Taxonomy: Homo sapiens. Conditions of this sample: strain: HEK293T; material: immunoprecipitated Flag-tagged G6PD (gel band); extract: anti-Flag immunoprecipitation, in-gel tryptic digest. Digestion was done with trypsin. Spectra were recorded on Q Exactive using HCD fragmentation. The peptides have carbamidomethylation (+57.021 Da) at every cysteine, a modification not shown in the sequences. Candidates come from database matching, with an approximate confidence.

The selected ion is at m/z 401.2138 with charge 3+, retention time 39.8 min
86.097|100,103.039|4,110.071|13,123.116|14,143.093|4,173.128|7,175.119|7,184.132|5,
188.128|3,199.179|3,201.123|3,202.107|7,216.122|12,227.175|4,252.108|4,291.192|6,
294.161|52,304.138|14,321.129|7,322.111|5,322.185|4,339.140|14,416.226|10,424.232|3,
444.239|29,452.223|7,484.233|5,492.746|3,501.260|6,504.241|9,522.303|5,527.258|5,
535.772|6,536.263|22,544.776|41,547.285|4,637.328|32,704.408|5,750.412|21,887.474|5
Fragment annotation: 175.119 y1 +R; 322.185 y2 +F; 522.303 y4 +SL; 637.328 y5 +S[+27.9949]; 750.412 y6 +I; 887.474 y7 +H; 444.239 y7²⁺; 501.260 y8²⁺ +N; 544.776 y9²⁺ +S; 201.123 b2 +LS; 452.223 b4 +NH; 492.746 y8-NH3²⁺; 535.772 y9-H2O²⁺; 536.263 y9-NH3²⁺; 173.128 a2; 424.232 a4; 252.108 int(NH); 321.129 int(SNH-H2O); 339.140 int(SNH); 86.097 imm. L/I; 110.071 imm. H
Potential peptides: {"LSNHIS[+27.9949]SLFR": 0.85}
Modifications: formylation on S6
Calculated monoisotopic mass: 1200.6251 Da
Matched intensity: 66%
Bond coverage: 8 of 9
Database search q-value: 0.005
From protein: Glucose-6-phosphate 1-dehydrogenase (G6PD, P11413)
Location: 183-192
Protein's organism: Homo sapiens
Observed mass: 1200.620 Da
Order not shown by the fragments: S7-L8